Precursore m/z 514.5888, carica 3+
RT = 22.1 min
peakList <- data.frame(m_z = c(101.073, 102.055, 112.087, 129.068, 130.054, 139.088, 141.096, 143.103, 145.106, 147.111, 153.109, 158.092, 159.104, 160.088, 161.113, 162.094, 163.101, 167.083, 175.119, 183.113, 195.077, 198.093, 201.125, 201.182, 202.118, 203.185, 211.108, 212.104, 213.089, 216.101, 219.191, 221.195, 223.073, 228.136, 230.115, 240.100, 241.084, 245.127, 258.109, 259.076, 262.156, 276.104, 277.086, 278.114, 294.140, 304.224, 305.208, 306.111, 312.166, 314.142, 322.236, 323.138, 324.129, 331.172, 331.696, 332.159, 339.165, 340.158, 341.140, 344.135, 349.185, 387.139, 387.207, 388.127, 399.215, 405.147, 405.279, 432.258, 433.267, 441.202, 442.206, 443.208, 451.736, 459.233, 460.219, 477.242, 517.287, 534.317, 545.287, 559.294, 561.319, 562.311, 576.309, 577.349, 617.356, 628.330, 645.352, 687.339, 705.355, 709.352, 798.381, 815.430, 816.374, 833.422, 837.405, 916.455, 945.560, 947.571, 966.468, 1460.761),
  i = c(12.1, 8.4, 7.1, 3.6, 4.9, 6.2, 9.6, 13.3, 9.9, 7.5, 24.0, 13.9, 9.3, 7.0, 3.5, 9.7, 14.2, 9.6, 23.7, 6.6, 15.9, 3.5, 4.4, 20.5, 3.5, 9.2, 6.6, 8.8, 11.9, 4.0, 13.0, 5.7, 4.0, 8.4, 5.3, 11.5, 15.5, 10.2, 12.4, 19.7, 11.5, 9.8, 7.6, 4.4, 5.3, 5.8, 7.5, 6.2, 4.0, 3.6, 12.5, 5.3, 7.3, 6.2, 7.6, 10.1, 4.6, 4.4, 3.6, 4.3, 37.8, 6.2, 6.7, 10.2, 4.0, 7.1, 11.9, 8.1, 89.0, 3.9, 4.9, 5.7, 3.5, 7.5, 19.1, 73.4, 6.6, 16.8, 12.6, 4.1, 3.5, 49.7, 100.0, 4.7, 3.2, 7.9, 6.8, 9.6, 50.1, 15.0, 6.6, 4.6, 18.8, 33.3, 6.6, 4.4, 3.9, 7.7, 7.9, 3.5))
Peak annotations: 576.309 = y5, 433.267 = b1, 477.242 = y4, 705.355 = y6, 562.311 = b2, 349.185 = y3, 833.422 = y7, 175.119 = y1, 259.076 = int EM(+15.99)-18, 460.219 = y4-17, 816.374 = y7-17, 534.317 = a2, 709.352 = b3, 158.092 = y1-17, 545.287 = b2-17, 258.109 = int QE, 101.073 = Imm-Q, 405.279 = a1, 262.156 = y2, 240.100 = int QE-18, 245.127 = y2-17, 332.159 = y3-17, 276.104 = int M(+15.99)Q, 687.339 = y6-18, 102.055 = Imm-E, 228.136 = int VQ, 966.468 = b5, 277.086 = int EM(+15.99), 459.233 = y4-18, 405.147 = int EM(+15.99)Q, 112.087 = Imm-R-17, 645.352 = b3-64, 837.405 = b4, 331.172 = y3-18, 230.115 = y4-18^2, 916.455 = y8-64, 559.294 = y5-17
First choice: (+304.21)-QEM(+15.99)QEVQSSR 0.99
Elemental formula: C54[13C]7H104N19[15N]O24S
Calculated mass: 1540.7458 Da
Mass error: -0.8 ppm
Backbone bonds with an ion: 9 of 9
Organism: Homo sapiens
Order not fixed by the main ion series: none

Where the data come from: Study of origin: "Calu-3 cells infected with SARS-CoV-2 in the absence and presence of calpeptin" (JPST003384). Sampled organism(s): Homo sapiens. The protein sample was treated with trypsin for digestion. The experiment used TripleTOF 5600 as its mass spectrometer.